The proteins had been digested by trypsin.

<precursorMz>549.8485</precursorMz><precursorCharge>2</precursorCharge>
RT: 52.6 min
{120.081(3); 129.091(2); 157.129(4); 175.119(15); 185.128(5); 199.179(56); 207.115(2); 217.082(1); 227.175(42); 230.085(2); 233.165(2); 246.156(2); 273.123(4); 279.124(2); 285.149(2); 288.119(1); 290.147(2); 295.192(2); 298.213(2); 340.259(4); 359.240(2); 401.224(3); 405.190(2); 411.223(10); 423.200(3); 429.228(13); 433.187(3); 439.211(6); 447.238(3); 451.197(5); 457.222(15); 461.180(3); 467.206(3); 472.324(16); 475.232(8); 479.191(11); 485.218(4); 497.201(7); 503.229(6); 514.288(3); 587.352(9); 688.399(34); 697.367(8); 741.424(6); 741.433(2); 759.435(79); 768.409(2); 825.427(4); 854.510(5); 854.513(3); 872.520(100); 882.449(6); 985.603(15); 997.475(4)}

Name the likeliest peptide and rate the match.
1) ILIATDLLAR: 0.99

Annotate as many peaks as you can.
872.520	y8
759.435	y7
199.179	a2
227.175	b2
688.399	y6
472.324	y4
175.119	y1
985.603	y9
587.352	y5
741.424	y7-H2O
185.128	internal-IA
854.510	y8-H2O
340.259	b3
359.240	y3
246.156	y2
298.213	internal-LIA
217.082	internal-TD
288.119	internal-ATD

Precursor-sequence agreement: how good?
We calculate m/z 549.8477, so the error is +1.5 ppm.

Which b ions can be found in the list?
b2 and b3.

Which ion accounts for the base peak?
m/z 872.520 is labelled y8, which refers to the last 8 residues (IATDLLAR), charge 1+.